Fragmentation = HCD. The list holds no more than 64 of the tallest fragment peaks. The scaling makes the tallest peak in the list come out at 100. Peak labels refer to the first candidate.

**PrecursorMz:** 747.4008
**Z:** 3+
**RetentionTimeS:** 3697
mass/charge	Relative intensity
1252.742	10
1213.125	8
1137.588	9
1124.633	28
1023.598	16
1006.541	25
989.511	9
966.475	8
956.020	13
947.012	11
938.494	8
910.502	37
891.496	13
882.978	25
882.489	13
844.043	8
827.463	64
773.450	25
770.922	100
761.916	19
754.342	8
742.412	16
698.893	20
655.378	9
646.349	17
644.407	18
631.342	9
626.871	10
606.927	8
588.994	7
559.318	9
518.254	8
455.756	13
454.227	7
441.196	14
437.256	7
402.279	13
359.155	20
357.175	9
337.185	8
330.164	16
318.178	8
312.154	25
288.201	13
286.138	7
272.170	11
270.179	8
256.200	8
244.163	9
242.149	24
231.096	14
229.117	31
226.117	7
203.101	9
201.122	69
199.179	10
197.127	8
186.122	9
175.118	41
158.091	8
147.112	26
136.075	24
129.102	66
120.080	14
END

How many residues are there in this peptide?
Residues: 20.

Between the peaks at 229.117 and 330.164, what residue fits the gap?
Gap: 101.047 | Match: threonine (T) | Residue mass: 101.048

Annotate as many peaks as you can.
175.118 → y1+ +R
402.279 → y3+ +KV
644.407 → y5+ +LE
773.450 → y6+ +E
910.502 → y7+ +H
455.756 → y7++
1023.598 → y8+ +I
1124.633 → y9+ +T
1252.742 → y10+ +K
626.871 → y10++
655.378 → y11++ +G
698.893 → y12++ +S
742.412 → y13++ +S
770.922 → y14++ +G
827.463 → y15++ +L
891.496 → y16++ +Q
956.020 → y17++ +E
1006.541 → y18++ +T
229.117 → b2+ +DL
330.164 → b3+ +T
158.091 → y1-NH3+
761.916 → y14-H2O++
882.489 → y16-H2O++
882.978 → y16-NH3++
947.012 → y17-H2O++
312.154 → b3-H2O+
441.196 → b4-H2O+
201.122 → a2+
186.122 → int GK
203.101 → int TE-CO
231.096 → int TE
242.149 → int QL
359.155 → int TEQ

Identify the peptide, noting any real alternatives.
- DLTEQLGSSGKTIHELEKVR | confident